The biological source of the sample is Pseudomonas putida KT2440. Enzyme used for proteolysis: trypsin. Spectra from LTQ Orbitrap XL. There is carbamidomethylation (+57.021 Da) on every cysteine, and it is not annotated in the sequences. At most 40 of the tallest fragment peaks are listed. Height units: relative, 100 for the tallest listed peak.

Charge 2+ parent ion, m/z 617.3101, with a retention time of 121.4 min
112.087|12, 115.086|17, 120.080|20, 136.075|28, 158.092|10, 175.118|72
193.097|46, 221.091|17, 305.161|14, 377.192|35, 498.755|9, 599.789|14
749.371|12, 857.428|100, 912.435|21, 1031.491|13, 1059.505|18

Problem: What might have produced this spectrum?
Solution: GYRPQFYFR
Certainty: 0.99

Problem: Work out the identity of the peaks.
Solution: 175.118 (y1+); 857.428 (y6+); 221.091 (b2+); 377.192 (b3+); 749.371 (b6+); 912.435 (b7+); 1059.505 (b8+); 158.092 (y1-NH3+); 305.161 (y2-NH3+); 498.755 (y7-NH3++); 193.097 (a2+); 112.087 (immonium R-NH3); 120.080 (immonium F); 136.075 (immonium Y)

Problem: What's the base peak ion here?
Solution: The peak at m/z 857.428 belongs to y6+, i.e. the last 6 residues (PQFYFR), charge 1+.

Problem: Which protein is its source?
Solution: Elongation factor Tu-B (tufB, Q88QN7), residues 329 to 337; number of other genes with the same peptide: 1.

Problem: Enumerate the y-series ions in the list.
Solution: y1 and y6.

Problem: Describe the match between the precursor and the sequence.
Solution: That is an error of -2.8 ppm, since the calculated m/z is 617.3118.